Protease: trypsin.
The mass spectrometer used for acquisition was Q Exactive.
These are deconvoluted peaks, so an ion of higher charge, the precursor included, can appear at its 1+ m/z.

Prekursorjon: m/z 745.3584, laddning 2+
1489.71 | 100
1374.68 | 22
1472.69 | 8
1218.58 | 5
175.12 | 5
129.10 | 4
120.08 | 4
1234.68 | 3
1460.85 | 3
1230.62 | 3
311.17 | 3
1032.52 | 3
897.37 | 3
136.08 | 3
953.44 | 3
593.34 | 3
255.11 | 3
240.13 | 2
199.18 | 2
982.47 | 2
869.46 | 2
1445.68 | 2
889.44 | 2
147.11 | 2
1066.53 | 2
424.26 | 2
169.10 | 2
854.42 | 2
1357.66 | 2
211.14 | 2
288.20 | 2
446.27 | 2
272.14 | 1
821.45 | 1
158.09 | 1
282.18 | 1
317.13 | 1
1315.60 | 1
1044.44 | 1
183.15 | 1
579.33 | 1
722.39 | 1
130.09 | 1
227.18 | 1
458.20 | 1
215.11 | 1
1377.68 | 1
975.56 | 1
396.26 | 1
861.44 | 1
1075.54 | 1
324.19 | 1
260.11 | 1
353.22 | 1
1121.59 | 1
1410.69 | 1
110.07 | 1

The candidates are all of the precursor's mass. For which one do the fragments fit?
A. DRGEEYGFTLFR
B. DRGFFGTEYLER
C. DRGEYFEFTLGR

C, namely DRGEYFEFTLGR. The matched b and y ions number 7 for A, 5 for B and 13 for C.

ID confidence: 99%
Assigned peaks: immonium F at 120.08, immonium Y at 136.08, y1-NH3 at 158.09, y1 at 175.12, y2-NH3 at 215.11, b2-NH3 at 255.11, b2 at 272.14, y4 at 446.27, b4 at 458.20, y5 at 593.34, y6 at 722.39, y7 at 869.46, b7 at 897.37, y8 at 1032.52, b8 at 1044.44, y10 at 1218.58, b11 at 1315.60, y11-NH3 at 1357.66, y11 at 1374.68, prec at 1489.71